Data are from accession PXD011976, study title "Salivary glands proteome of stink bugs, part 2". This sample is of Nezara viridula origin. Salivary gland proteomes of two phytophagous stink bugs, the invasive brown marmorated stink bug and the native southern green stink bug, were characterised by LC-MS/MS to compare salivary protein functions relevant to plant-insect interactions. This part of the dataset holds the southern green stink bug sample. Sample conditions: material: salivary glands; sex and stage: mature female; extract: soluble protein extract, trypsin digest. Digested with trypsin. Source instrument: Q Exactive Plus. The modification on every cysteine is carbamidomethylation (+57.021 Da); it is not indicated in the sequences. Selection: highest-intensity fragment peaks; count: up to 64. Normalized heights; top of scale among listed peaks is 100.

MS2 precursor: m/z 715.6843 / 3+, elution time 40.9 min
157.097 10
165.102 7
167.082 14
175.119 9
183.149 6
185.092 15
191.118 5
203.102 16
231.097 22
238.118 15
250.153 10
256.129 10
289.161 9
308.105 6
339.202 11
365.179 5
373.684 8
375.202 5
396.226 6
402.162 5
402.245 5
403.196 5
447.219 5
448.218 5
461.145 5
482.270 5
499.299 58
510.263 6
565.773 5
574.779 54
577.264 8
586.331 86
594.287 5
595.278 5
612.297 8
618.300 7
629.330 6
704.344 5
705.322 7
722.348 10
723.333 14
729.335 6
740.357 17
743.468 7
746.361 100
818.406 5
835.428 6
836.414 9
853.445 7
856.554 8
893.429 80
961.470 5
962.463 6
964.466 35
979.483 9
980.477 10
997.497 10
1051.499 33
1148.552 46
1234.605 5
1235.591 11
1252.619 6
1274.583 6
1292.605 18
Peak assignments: 157.097 -> SP-CO internal; 167.082 -> SP-H2O internal; 175.119 -> y1; 185.092 -> SP internal; 203.102 -> a2; 231.097 -> b2; 238.118 -> PSA-H2O internal; 250.153 -> y4++; 256.129 -> PSA internal; 289.161 -> y2; 308.105 -> FC internal; 339.202 -> PLQ internal; 373.684 -> y6++; 396.226 -> GPLQ internal; 402.162 -> b4; 402.245 -> y3; 403.196 -> PSAF internal; 447.219 -> y7++; 482.270 -> y4-NH3; 499.299 -> y4; 565.773 -> y10-H2O++; 574.779 -> y10++; 586.331 -> y5; 594.287 -> b6-H2O; 595.278 -> b6-NH3; 612.297 -> b6; 618.300 -> y11++; 722.348 -> b7-H2O; 723.333 -> b7-NH3; 729.335 -> y6-NH3; 740.357 -> b7; 746.361 -> y6; 835.428 -> b8-H2O; 836.414 -> b8-NH3; 853.445 -> b8; 893.429 -> y7; 964.466 -> y8; 979.483 -> b10-H2O; 997.497 -> b10; 1051.499 -> y9; 1148.552 -> y10; 1234.605 -> b13-H2O; 1235.591 -> y11; 1252.619 -> b13; 1274.583 -> y12-H2O; 1292.605 -> y12
Possible identities: {"TENGPLQLGSPSAFCSPINR": "confident, 99%"}
Formula: C91H145N27O31S; Theoretical neutral mass: 2144.0321 Da; Explained intensity: 88%; Cleavages seen: 16 of 19; Protein match: SUEL-type lectin domain-containing protein (NEZAVI_LOCUS14679, A0A9P0HSF6)